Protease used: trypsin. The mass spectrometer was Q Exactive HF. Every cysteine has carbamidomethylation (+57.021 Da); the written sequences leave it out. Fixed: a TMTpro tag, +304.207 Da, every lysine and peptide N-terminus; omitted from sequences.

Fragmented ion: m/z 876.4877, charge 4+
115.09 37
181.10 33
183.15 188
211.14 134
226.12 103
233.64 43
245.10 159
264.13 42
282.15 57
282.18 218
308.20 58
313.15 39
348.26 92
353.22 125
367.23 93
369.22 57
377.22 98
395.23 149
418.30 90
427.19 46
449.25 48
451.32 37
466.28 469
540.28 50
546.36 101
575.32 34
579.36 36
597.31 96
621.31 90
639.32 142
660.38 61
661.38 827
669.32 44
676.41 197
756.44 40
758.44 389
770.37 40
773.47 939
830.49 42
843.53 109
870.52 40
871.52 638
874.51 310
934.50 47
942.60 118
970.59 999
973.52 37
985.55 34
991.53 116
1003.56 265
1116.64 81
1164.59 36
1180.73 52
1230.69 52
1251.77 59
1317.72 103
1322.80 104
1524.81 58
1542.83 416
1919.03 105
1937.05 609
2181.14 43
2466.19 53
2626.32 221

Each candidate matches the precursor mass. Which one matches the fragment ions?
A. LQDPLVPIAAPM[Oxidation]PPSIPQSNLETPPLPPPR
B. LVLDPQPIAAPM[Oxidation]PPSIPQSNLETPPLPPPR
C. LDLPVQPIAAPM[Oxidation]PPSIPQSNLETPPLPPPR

A (LQDPLVPIAAPM[Oxidation]PPSIPQSNLETPPLPPPR). Compare the matched b and y ions: 23 for A, 19 for B and 19 for C.

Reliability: 99%
Fragment matches: 183.15 internal PL-28, 211.14 internal PL, 226.12 internal PQ, 233.64 y4^2, 245.10 internal PM[Oxidation], 264.13 internal PPS-18, 282.15 internal PPS, 282.18 internal PIA, 308.20 internal PPL, 313.15 internal PQS, 353.22 internal PIAA, 369.22 y3, 395.23 internal PPSI, 418.30 b1, 427.19 internal PQSN, 449.25 y4-17, 466.28 y4, 540.28 internal PQSNL, 546.36 b2, 579.36 y5, 597.31 internal PIAAPM[Oxidation], 639.32 internal PM[Oxidation]PPSI, 661.38 b3, 669.32 internal PQSNLE, 676.41 y6, 756.44 y7-17, 758.44 b4, 773.47 y7, 843.53 a5, 871.52 b5, 874.51 y8, 942.60 a6, 970.59 b6, 985.55 y9-18, 1003.56 y9, 1116.64 y10, 1180.73 b8, 1230.69 y11, 1251.77 b9, 1317.72 y12, 1322.80 b10, 1524.81 y14-18, 1542.83 y14, 1919.03 y18-18, 1937.05 y18, 2181.14 y20